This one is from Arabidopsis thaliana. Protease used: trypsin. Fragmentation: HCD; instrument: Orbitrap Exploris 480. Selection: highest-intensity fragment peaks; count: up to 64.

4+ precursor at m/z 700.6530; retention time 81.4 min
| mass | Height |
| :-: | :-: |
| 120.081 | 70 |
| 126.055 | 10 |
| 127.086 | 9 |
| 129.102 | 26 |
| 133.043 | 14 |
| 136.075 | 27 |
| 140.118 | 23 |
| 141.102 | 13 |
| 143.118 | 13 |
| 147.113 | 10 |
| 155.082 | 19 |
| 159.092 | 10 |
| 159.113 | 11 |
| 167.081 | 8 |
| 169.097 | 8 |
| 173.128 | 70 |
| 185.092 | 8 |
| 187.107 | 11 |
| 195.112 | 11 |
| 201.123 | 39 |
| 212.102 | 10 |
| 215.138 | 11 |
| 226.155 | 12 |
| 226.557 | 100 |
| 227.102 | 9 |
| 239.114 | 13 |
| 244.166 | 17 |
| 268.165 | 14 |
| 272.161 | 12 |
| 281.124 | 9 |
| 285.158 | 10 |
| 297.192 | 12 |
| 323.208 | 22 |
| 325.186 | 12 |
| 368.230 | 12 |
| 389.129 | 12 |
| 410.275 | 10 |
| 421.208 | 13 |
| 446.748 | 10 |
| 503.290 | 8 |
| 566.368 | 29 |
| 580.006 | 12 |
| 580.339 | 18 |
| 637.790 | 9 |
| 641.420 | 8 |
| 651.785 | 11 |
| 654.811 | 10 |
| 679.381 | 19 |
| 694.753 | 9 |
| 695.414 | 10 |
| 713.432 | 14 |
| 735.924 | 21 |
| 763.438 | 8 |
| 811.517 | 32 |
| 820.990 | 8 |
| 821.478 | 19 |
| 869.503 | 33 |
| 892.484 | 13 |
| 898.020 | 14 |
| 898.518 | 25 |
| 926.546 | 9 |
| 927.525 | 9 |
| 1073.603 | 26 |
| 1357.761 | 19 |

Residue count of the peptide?
Its length is 26 residues.

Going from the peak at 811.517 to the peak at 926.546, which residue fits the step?
Peak-to-peak difference 115.029; matches aspartate (D), residue mass 115.027.

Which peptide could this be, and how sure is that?
THKPLSVELGPGILGNIFDGIQRPLK (confidence 98%)

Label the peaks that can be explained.
F immonium = 120.081 | y1-H2O = 129.102 | y1 = 147.113 | internal GPG = 212.102 | b2 = 239.114 | internal LGP = 268.165 | internal LGN = 285.158 | internal LGPG = 325.186 | b8++ = 446.748 | b9++ = 503.290 | y16+++ = 580.006 | y16+++ iso1 = 580.339 | y5 = 641.420 | y12++ = 679.381 | y13++ = 735.924 | b7 = 763.438 | y7 = 811.517 | y15++ = 820.990 | y16++ = 869.503 | b8 = 892.484 | y17++ = 898.020 | y17++ iso1 = 898.518 | y8 = 926.546 | y9 = 1073.603 | y12 = 1357.761

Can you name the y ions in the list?
y1, y5, y7, y8, y9, y12, y13, y15, y16 and y17.

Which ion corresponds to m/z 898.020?
The ion at m/z 898.020 is y17++, corresponding to the last 17 residues (GPGILGNIFDGIQRPLK), charge 2+.

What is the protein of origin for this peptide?
V-type proton ATPase catalytic subunit A (VHA-A, O23654), residues 85 to 110.